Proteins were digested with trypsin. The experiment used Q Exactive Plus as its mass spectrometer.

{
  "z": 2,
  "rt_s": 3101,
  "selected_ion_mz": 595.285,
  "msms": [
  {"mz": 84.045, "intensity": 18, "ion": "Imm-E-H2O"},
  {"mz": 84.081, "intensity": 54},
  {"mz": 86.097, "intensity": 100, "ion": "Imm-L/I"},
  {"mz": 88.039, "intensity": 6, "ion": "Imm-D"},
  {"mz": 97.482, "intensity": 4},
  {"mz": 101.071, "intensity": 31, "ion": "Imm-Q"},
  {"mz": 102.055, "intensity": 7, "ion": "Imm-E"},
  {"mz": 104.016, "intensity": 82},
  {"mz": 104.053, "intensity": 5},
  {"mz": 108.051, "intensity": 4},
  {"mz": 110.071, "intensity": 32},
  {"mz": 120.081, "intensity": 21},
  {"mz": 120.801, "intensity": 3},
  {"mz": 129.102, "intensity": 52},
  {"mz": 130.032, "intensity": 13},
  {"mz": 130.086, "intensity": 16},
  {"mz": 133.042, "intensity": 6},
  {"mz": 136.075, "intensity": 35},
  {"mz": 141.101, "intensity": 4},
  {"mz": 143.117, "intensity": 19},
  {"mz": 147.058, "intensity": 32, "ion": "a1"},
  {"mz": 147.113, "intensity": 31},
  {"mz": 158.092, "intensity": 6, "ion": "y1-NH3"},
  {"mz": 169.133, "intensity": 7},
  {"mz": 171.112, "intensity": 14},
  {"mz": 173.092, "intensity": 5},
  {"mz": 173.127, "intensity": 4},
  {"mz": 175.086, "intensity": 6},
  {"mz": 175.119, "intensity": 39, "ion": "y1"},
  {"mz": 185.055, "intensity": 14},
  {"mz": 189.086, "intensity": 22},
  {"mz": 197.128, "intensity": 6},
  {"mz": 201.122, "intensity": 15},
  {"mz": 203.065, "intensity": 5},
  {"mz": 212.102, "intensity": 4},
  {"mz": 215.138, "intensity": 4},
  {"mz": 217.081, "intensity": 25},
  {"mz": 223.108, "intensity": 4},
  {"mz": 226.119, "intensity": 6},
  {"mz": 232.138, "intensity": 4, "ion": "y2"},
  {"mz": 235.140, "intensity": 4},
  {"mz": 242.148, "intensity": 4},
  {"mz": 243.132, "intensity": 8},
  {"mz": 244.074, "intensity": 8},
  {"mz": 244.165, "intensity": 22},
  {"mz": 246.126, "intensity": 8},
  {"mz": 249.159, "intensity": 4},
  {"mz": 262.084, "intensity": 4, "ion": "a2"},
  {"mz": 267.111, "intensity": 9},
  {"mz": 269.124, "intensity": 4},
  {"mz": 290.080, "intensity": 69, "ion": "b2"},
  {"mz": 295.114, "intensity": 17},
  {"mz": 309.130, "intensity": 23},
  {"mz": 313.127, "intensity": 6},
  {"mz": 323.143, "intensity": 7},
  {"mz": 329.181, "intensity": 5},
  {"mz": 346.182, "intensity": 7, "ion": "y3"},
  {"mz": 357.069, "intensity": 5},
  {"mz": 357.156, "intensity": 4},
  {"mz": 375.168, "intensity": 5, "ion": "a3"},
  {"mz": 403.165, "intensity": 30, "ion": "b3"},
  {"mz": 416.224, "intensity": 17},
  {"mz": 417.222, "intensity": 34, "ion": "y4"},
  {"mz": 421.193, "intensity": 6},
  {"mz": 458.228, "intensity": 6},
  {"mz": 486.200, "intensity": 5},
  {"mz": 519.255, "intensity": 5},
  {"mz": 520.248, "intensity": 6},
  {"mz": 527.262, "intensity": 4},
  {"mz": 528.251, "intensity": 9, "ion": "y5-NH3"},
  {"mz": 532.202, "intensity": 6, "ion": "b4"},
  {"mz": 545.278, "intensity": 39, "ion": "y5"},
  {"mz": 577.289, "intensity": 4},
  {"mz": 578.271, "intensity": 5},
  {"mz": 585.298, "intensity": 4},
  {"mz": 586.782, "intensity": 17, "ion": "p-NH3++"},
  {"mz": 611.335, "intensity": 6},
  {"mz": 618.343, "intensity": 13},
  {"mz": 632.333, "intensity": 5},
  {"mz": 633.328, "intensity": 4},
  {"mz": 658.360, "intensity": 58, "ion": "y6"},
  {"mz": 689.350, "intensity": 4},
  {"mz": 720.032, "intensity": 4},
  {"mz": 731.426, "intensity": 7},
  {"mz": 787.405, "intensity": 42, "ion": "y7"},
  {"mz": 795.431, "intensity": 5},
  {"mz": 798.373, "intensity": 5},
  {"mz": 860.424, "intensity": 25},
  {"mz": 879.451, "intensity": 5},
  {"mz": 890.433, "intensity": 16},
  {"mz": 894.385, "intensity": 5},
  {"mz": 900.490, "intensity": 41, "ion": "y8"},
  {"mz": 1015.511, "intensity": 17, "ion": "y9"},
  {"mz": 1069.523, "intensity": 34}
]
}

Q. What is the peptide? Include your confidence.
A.
- C[Propionamide]DLEIQANGR (fairly confident, 90%)

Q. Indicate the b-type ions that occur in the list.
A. b2, b3 and b4.

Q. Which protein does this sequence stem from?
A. Protein-glutamine gamma-glutamyltransferase 2 (Tgm2, P21981), residues 10 to 19.